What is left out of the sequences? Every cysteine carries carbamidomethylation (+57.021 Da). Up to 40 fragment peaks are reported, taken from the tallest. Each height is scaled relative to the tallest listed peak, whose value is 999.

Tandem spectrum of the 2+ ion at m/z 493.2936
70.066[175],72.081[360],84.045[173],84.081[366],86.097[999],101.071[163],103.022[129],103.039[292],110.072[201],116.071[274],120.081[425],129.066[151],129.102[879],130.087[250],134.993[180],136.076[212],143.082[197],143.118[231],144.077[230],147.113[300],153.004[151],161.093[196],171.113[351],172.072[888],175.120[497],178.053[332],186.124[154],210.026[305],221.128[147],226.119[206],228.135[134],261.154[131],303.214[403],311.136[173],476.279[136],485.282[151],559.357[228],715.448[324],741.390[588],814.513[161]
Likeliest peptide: [+43.0058]-QVGVGKLNK
ID confidence: highly likely
Runners-up: none found
Modifications: carbamylation on the N-terminus; Elemental formula: C42H76N14O13; Backbone bonds with an ion: 5 of 8; Neutral mass: 984.573 Da
Fragment ions:
72.081: immonium V
84.045: immonium Q-NH3
84.081: immonium K-NH3
86.097: immonium L/I
101.071: immonium Q
129.102: y1-H2O
130.087: y1-NH3
144.077: a1
147.113: y1
172.072: b1
261.154: y2
311.136: b3-NH3
559.357: y5
715.448: y7
814.513: y8

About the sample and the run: The study's record names Chlamydomonas reinhardtii and Saccharomyces cerevisiae. Yeast grown in full glucose medium, glass-bead lysis, GFP-Trap pull-down, on-bead trypsin digest, C18 stage tips; 30 cm C18 column, 90 min gradient, Q Exactive HF, data-dependent top15 HCD. Conditions of this sample: material: cell lysate; medium: full medium with 2% glucose; extract: GFP-Trap co-immunoprecipitation, on-bead tryptic digest. Digestion protease: trypsin. Instrument used: Q Exactive HF. Fragments with a clear isotope pattern were recalculated as singly charged ions.